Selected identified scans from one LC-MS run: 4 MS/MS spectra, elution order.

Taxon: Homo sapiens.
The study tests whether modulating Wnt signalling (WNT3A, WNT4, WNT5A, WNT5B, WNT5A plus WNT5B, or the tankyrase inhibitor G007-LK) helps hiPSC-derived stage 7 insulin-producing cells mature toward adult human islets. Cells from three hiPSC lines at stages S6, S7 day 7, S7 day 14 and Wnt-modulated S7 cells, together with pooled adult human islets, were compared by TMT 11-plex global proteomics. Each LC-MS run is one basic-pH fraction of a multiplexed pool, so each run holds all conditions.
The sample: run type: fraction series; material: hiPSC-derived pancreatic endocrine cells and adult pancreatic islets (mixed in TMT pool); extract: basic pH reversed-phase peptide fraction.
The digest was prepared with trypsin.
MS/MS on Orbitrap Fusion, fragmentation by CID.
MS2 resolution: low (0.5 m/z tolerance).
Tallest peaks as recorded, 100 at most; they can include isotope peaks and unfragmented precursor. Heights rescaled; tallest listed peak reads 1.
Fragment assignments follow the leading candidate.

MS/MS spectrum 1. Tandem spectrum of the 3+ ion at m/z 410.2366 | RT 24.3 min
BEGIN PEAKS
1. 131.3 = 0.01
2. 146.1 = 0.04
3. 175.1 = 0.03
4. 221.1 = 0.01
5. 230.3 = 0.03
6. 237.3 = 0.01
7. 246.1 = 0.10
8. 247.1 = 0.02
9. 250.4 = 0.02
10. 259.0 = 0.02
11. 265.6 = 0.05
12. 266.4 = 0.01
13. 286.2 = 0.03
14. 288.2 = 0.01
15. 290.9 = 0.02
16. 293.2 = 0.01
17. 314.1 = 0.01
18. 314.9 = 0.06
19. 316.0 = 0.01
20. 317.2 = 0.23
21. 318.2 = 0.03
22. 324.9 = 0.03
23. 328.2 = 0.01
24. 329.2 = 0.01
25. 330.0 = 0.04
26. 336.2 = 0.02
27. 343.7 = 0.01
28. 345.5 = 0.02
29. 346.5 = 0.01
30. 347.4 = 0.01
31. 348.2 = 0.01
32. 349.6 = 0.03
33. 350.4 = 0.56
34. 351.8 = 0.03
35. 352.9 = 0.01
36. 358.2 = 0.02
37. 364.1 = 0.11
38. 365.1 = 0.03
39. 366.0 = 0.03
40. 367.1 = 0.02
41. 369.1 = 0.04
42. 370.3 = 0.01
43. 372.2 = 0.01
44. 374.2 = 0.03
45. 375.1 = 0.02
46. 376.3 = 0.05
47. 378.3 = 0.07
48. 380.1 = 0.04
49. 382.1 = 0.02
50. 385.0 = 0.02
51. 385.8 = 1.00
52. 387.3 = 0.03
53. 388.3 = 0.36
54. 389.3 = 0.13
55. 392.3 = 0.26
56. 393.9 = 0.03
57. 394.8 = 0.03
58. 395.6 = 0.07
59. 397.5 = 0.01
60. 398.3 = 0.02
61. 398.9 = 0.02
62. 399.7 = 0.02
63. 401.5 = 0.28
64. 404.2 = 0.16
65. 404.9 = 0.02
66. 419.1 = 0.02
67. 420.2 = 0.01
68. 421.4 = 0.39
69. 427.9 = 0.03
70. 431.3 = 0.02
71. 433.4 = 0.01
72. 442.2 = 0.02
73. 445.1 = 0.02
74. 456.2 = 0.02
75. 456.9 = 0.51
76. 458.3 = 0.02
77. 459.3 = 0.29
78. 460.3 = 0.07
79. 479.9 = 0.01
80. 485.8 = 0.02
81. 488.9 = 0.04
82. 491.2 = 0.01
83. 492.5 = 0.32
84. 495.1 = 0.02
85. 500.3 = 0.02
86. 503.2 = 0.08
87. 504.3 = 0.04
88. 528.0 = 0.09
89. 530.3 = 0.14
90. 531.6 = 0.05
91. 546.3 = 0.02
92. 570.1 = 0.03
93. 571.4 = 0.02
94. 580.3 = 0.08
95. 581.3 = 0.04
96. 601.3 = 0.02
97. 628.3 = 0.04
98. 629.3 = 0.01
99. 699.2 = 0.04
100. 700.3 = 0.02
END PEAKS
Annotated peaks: 175.1 is y1 +R, 246.1 is y2 +A, 317.2 is y3 +A, 388.3 is y4 +A, 459.3 is y5 +A, 530.3 is y6 +A, 571.4 is b5, 628.3 is b6 +G, 350.4 is b7^2 +A, 385.8 is b8^2 +A, 421.4 is b9^2 +A, 456.9 is b10^2 +A, 492.5 is b11^2 +A, 528.0 is b12^2 +A, 404.2 is precursor-H2O^3, 389.3 is y4+i, 460.3 is y5+i, 629.3 is b6+i
Likeliest peptide: (tmt)-AAGAAGAAAAAAR (prob. 0.99)
Bond coverage: 8 of 12; Protein match: Uncharacterized protein C2orf72 (C2orf72, A6NCS6); Neutral mass: 1227.688 Da

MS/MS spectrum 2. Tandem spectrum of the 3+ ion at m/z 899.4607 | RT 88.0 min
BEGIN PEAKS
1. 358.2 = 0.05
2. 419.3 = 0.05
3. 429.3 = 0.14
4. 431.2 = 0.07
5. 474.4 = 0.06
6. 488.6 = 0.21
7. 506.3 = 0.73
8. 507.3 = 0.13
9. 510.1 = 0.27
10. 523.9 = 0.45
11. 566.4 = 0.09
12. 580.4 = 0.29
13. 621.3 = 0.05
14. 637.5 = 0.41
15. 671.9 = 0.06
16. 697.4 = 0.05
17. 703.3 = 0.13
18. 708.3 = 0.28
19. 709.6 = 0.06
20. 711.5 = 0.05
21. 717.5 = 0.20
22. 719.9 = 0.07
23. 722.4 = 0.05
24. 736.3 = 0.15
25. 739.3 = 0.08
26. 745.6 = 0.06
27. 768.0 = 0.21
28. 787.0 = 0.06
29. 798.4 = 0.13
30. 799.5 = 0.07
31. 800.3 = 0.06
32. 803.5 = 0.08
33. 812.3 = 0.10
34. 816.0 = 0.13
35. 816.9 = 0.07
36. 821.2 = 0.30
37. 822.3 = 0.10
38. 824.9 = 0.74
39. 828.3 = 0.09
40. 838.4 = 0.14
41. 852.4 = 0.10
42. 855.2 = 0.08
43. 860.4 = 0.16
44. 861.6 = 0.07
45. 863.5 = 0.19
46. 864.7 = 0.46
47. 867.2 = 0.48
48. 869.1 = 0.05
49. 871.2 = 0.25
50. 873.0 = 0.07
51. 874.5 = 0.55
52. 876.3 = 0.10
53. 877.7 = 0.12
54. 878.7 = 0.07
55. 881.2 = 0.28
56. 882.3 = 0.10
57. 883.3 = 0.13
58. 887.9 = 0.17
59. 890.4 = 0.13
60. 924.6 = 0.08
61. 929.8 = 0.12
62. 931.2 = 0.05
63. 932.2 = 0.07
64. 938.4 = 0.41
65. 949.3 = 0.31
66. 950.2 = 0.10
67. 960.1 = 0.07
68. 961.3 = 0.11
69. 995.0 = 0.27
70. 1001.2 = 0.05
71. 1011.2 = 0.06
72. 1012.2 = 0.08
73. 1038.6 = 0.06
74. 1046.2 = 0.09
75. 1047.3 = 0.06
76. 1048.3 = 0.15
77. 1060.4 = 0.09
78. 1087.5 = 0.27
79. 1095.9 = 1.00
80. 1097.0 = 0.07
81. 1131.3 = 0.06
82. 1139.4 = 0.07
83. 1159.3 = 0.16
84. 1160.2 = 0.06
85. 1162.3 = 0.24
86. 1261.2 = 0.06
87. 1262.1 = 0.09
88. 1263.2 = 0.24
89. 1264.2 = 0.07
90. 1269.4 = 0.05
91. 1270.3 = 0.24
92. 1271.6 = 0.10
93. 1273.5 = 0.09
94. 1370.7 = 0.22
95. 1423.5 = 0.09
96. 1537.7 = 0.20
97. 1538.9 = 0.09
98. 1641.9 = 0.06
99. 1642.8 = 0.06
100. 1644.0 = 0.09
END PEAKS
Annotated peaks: 506.3 is y4, 621.3 is y5 +D, 708.3 is y6 +S, 821.2 is y7 +I, 949.3 is y8 +Q, 1048.3 is y9 +V, 1162.3 is y10 +N, 1423.5 is y12 +C(cam)T, 431.2 is b3^2 +(tmt)-K(tmt)C(cam)N, 523.9 is b6^2 +GGA, 1159.3 is b7 +I, 580.4 is b7^2, 1273.5 is b8 +N, 637.5 is b8^2, 717.5 is b9^2 +C(cam), 768.0 is b10^2 +T, 824.9 is b11^2 +N, 874.5 is b12^2 +V, 938.4 is b13^2 +Q, 995.0 is b14^2 +I, 1038.6 is b15^2 +S, 1095.9 is b16^2 +D, 1139.4 is b17^2 +S, 1262.1 is b19^2 +PF, 703.3 is y12-H2O^2, 852.4 is y15-H2O^2, 890.4 is a4 or y16^2, 1046.2 is b6 or y19-H2O^2, 507.3 is y4+i, 822.3 is y7+i, 950.2 is y8+i, 1160.2 is b7+i
Likeliest peptide: (tmt)-K(tmt)C(cam)NGGAINC(cam)TNVQISDSPFR (prob. 0.99)
Bond coverage: 14 of 19; Protein match: Inorganic pyrophosphatase 2, mitochondrial (PPA2, Q9H2U2); Neutral mass: 2695.360 Da

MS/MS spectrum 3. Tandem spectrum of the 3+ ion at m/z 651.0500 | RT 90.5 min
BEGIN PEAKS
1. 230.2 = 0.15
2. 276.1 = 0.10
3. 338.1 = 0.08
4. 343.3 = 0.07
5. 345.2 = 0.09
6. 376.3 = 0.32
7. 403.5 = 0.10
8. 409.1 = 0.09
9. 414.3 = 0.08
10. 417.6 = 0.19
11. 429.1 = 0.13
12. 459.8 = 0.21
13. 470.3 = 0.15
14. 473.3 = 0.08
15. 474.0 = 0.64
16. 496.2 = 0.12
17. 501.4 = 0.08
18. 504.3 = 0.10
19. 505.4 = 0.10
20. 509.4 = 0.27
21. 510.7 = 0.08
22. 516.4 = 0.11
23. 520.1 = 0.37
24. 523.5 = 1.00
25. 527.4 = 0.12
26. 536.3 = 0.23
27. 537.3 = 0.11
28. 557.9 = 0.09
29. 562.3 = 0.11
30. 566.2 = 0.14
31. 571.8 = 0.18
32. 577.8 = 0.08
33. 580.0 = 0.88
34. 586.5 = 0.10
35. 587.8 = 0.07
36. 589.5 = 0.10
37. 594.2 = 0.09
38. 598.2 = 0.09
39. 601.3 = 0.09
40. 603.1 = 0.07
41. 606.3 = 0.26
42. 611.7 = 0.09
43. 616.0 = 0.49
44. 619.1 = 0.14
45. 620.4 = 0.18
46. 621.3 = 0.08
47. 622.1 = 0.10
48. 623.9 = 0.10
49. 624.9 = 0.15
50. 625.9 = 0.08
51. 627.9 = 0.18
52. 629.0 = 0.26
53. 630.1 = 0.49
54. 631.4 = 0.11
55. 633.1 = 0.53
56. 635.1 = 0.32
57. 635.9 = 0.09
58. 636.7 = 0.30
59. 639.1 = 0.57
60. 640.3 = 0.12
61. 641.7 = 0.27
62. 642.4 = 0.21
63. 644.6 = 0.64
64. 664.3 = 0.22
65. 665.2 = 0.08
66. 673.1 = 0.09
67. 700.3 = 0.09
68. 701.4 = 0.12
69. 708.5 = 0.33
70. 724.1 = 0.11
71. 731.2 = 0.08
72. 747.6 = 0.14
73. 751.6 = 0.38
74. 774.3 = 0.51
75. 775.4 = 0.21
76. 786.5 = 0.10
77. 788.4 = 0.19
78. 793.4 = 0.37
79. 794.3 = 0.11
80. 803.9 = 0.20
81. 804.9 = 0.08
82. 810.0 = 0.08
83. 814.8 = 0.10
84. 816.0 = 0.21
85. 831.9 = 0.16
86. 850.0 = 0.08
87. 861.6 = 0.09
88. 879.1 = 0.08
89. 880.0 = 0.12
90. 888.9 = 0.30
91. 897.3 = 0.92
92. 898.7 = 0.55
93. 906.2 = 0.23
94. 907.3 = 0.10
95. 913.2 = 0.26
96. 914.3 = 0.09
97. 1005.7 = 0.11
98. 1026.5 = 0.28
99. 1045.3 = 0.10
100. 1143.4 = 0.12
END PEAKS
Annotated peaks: 376.3 is y1 +K(tmt), 536.3 is y2 +C(cam), 664.3 is y3 +Q, 793.4 is y4 +E, 1005.7 is y6 +VI, 345.2 is b1 +(tmt)-D, 417.6 is b3^2 +K(tmt)M, 474.0 is b4^2 +L, 523.5 is b5^2 +V, 580.0 is b6^2 +I, 644.6 is b7^2 +E, 708.5 is b8^2 +Q, 788.4 is b9^2 +C(cam), 537.3 is y2+i, 665.2 is y3+i, 794.3 is y4+i
Likeliest peptide: (tmt)-DK(tmt)MLVIEQC(cam)K(tmt) (prob. 0.99)
Bond coverage: 8 of 9; Protein match: T-complex protein 1 subunit epsilon (CCT5, P48643); Neutral mass: 1950.128 Da

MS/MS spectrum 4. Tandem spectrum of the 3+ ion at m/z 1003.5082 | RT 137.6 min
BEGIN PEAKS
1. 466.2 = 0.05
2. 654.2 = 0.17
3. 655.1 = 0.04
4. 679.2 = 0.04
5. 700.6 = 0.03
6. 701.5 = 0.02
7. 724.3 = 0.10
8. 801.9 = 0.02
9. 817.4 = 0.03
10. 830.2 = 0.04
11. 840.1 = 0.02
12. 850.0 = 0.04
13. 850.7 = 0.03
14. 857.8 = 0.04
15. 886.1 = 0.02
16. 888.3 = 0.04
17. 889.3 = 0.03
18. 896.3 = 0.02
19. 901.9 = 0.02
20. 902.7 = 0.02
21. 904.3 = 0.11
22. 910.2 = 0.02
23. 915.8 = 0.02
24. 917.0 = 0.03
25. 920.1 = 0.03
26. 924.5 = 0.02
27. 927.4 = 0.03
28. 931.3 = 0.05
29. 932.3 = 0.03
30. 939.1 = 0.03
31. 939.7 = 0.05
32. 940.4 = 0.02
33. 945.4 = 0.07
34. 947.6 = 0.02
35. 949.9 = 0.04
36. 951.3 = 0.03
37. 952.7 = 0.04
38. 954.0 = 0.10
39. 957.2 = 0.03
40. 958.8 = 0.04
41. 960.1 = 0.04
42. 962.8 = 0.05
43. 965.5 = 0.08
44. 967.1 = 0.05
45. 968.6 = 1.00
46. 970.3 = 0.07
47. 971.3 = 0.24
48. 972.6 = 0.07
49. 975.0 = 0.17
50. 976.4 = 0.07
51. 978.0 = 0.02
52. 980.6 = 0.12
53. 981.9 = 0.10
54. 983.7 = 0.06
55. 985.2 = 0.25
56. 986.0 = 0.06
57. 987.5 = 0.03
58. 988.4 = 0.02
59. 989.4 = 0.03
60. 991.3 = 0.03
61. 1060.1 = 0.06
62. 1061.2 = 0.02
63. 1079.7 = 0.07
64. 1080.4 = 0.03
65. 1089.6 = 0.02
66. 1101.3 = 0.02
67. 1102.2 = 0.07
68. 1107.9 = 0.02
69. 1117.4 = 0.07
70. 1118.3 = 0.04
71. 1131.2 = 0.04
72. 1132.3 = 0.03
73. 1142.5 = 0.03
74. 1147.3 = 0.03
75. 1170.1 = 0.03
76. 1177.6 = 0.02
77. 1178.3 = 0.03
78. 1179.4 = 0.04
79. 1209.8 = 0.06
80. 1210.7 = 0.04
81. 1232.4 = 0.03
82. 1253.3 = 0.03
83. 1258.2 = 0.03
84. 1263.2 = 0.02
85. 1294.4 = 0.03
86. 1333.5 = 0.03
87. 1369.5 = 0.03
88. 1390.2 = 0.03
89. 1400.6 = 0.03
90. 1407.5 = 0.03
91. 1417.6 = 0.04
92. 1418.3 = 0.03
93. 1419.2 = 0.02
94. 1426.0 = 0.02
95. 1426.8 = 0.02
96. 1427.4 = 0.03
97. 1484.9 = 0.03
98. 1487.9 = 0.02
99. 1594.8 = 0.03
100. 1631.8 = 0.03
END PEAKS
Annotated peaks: 817.4 is y5, 1117.4 is y8 +ADN, 1400.6 is y10 +PW, 975.0 is y15^2, 830.2 is b5, 945.4 is b6 +D, 1131.2 is b8 +DA, 1294.4 is b9 +Y, 1407.5 is b10 +L, 981.9 is b15^2, 1118.3 is y8+i
Likeliest peptide: (tmt)-LEENDDDAYLNSPWADNTALK(tmt)R (prob. 0.90)
Bond coverage: 10 of 21; Protein match: Cilia- and flagella-associated protein 298 (CFAP298, P57076); Neutral mass: 3007.503 Da